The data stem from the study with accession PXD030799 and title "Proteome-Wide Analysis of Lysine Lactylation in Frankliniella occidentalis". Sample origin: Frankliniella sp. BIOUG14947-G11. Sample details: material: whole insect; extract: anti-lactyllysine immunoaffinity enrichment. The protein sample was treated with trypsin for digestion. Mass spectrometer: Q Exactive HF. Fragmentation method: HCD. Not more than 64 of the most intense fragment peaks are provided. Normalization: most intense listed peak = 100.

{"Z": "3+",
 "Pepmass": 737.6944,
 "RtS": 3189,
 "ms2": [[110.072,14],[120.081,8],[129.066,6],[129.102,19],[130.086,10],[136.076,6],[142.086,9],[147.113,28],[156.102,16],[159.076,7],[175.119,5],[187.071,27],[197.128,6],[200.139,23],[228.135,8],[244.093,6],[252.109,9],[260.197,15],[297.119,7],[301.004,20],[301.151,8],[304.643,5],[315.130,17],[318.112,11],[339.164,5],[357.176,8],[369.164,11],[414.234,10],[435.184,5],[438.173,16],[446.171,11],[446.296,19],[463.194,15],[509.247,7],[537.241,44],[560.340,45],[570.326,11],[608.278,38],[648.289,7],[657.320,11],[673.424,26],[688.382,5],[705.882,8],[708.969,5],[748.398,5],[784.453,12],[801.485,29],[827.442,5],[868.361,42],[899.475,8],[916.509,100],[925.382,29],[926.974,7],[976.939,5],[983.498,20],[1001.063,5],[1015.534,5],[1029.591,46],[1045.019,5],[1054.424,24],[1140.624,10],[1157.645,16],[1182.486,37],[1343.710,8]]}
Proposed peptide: HNDAVAEMGEQIDQLNK(+58.01)LK
Probability: 0.75
Alternative assignments: none
Neutral mass: 2210.061 Da
Annotation:
110.072 immonium H
129.102 y1-H2O
130.086 y1-NH3
147.113 y1
159.076 int(DA-CO)
187.071 int(DA)
200.139 int(LN-CO)
228.135 int(LN)
244.093 int(DQ)
252.109 b2
260.197 y2
297.119 int(GEQ-H2O)
301.151 int(NK(+58.01))
304.643 b6^2+
315.130 int(GEQ)
318.112 int(EMG)
357.176 int(QID)
369.164 b7^2+
414.234 int(LNK(+58.01))
438.173 b4
446.171 int(MGEQ)
446.296 y3
463.194 b9^2+
509.247 a5
537.241 b5
560.340 y4
570.326 y9-H2O^2+
608.278 b6
648.289 b12^2+
673.424 y5
784.453 y6-NH3
801.485 y6
868.361 b8
899.475 y7-NH3
916.509 y7
925.382 b9
1029.591 y8
1054.424 b10
1140.624 y9-NH3
1157.645 y9
1182.486 b11
1343.710 y11